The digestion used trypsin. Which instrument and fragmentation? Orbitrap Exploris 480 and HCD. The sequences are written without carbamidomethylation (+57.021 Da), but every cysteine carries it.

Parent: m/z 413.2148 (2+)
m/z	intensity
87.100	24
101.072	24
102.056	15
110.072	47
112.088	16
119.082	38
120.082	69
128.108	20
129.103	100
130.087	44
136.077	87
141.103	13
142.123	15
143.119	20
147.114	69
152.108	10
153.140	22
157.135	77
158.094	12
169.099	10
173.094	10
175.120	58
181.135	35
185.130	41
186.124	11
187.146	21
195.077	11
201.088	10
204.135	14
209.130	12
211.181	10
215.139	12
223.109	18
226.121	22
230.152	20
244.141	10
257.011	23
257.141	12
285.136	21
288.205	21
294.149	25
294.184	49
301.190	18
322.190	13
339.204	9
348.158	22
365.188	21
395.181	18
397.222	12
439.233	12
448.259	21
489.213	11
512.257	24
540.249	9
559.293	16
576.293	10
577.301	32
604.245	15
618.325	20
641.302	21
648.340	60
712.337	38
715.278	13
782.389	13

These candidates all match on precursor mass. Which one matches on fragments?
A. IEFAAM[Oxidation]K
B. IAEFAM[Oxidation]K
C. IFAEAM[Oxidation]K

(B)
Matches among the b and y ions: 4 for A, 7 for B and 4 for C.

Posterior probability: 99%
Peak assignments:
| m/z | ion |
|---|---|
| 147.114 | y1 |
| 294.149 | y2 |
| 365.188 | y3 |
| 512.257 | y4 |
| 641.302 | y5 |
| 712.337 | y6 |
| 185.130 | b2 |
| 129.103 | y1-H2O |
| 130.087 | y1-NH3 |
| 230.152 | y2-CH4SO |
| 301.190 | y3-CH4SO |
| 348.158 | y3-NH3 |
| 448.259 | y4-CH4SO |
| 577.301 | y5-CH4SO |
| 648.340 | y6-CH4SO |
| 157.135 | a2 |
| 102.056 | Imm-E |
| 120.082 | Imm-F |